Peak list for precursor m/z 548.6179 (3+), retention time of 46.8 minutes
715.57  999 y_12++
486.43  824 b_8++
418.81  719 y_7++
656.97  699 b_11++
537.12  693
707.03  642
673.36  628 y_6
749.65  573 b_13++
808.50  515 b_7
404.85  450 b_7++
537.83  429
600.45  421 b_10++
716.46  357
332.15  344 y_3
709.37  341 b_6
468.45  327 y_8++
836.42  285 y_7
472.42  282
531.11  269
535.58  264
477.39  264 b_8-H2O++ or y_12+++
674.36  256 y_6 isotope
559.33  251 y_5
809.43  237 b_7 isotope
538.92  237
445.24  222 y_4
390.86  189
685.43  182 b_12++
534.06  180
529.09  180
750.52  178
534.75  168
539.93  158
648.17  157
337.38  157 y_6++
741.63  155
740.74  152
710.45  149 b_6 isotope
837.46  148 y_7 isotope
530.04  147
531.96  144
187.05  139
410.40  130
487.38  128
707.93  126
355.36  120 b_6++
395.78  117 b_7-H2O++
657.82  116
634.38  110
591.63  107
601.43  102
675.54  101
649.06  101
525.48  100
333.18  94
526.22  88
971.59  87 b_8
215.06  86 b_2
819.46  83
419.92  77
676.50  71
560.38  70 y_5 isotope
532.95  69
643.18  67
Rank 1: TIDHLEVYNNLGQK [confident]
Explained intensity: 58%
Backbone bonds with an ion: 9 of 13

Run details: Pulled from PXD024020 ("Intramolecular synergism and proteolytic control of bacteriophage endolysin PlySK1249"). The study's record names Streptococcus agalactiae FSL S3-026 and Streptococcus dysgalactiae subsp. equisimilis SK1249. Peptidoglycan digests were filtered (5 kDa) and C18-desalted; gel bands and FASP-digested fractions were trypsin-digested. Nano-LC C18 reversed phase, data-dependent HCD on Q Exactive Plus or Orbitrap Fusion. Proteins were proteolysed with trypsin. Fragment m/z values are accurate only to about 0.5.